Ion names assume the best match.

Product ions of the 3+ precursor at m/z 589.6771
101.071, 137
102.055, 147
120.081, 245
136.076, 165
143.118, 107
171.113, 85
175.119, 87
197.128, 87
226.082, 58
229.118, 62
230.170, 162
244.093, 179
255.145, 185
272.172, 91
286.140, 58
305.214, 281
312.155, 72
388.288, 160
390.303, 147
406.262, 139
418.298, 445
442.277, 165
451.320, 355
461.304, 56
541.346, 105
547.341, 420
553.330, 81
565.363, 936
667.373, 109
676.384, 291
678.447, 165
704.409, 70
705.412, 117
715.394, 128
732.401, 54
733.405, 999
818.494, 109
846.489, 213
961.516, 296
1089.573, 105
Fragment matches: 101.071 = Q immonium, 102.055 = E immonium, 143.118 = GL-CO internal, 171.113 = GL internal, 229.118 = LD internal, 244.093 = DQ internal, 286.140 = GLD internal, 305.214 = whole tag, 390.303 = a1, 418.298 = b1, 451.320 = y1, 547.341 = b2, 565.363 = y2, 676.384 = b3, 678.447 = y3, 705.412 = a4, 715.394 = b4-H2O, 733.405 = b4, 818.494 = a5, 846.489 = b5, 961.516 = b6, 1089.573 = b7
Proposed peptide: (+304.21)-IEEGLDQINK(+304.21)
Probability: 0.99
Mass error: +1.3 ppm
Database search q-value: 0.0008
Organism: Homo sapiens
Observed mass: 1766.009 Da

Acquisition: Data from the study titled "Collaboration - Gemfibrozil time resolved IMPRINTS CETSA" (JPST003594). The material is from Homo sapiens. Sample details: strain: PC3; fraction: 7. Enzymatic digestion was performed using trypsin. The peptide ions were fragmented by HCD; the mass spectrometer was Q Exactive.